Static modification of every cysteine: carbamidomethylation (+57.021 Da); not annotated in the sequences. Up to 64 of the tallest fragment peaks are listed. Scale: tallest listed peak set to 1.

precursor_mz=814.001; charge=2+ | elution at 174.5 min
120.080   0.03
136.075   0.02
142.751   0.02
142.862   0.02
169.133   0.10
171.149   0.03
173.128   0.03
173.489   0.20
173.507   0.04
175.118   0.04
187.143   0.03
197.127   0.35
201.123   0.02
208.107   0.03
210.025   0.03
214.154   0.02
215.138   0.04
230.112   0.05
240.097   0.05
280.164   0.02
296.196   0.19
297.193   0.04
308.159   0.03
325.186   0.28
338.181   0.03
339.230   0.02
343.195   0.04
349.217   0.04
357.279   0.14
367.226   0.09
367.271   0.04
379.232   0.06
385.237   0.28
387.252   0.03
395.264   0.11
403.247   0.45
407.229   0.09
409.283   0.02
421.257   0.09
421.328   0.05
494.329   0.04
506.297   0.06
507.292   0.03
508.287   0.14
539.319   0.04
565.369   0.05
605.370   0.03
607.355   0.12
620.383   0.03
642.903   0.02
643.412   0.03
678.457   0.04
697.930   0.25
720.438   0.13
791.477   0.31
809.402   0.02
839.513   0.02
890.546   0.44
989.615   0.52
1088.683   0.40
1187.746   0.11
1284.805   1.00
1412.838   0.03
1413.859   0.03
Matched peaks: 175.12 is y(1) +R, 338.18 is y(2) +Y, 508.29 is y(4) +GL, 607.36 is y(5) +V, 720.44 is y(6) +I, 791.48 is y(7) +A, 890.55 is y(8) +V, 989.62 is y(9) +V, 1088.68 is y(10) +V, 1187.75 is y(11) +V, 1284.81 is y(12) +P, 642.90 is y(12)(2+), 1412.84 is y(13) +Q, 215.14 is b(2) +IT, 343.20 is b(3) +Q, 539.32 is b(5) +PV, 197.13 is b(2)-18, 325.19 is b(3)-18, 620.38 is b(6)-18, 187.14 is a(2), 230.11 is int. TQ, 296.20 is int. PVV, 395.26 is int. PVVV, 494.33 is int. PVVVV, 565.37 is int. PVVVVA, 136.08 is imm(Y)
Proposed sequence: ITQPVVVVAIVGLYR (secure, 99%)
Modified residues: none; Elemental formula: C77H131N19O19; Monoisotopic mass: 1625.9869 Da; Explained intensity: 64%; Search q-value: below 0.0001; Neutral mass: 1625.987 Da; Order not shown by the fragments: I1-T2, G12-L13

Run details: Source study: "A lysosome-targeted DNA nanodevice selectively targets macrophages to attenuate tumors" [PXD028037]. In terms of species, the sample is from Mus musculus. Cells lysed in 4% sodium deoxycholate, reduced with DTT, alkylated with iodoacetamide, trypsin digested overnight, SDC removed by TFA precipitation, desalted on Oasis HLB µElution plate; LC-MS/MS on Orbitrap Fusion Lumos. The enzyme used for digestion was trypsin. Note that the data were acquired on Orbitrap Fusion Lumos with HCD fragmentation.